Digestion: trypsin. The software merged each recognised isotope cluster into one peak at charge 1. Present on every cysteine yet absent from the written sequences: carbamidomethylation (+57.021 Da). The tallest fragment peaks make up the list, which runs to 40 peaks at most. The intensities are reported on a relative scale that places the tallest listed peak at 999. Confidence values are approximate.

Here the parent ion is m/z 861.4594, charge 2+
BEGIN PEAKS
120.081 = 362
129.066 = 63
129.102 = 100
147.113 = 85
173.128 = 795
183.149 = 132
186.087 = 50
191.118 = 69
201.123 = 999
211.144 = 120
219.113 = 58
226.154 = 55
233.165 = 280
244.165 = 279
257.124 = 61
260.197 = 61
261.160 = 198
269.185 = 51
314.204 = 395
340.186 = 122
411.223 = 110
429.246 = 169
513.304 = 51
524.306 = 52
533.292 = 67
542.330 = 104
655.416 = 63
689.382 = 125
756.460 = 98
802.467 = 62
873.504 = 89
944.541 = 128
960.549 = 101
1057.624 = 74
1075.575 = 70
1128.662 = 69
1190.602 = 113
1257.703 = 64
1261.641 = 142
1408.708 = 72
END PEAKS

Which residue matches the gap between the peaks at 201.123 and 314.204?
The gap is 113.081, which matches leucine or isoleucine (L/I), residue mass 113.084.

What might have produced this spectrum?
TVLFADDGFTLLNAPK, probability 99%

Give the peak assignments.
120.081 = immonium F, 129.102 = y1-H2O, 147.113 = y1, 173.128 = a2, 186.087 = int. NA, 191.118 = int. FA-CO, 201.123 = b2, 219.113 = int. FA, 226.154 = y2-H2O, 233.165 = int. LF-CO, 244.165 = y2, 261.160 = int. LF, 314.204 = b3, 429.246 = y4, 542.330 = y5, 655.416 = y6, 756.460 = y7, 960.549 = y9, 1075.575 = y10, 1190.602 = y11, 1261.641 = y12, 1408.708 = y13

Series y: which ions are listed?
y1, y2, y4, y5, y6, y7, y9, y10, y11, y12 and y13.

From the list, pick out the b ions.
b2 and b3.

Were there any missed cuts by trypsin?
No, none.

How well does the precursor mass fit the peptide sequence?
The error is +0.4 ppm, given a calculated m/z of 861.4591.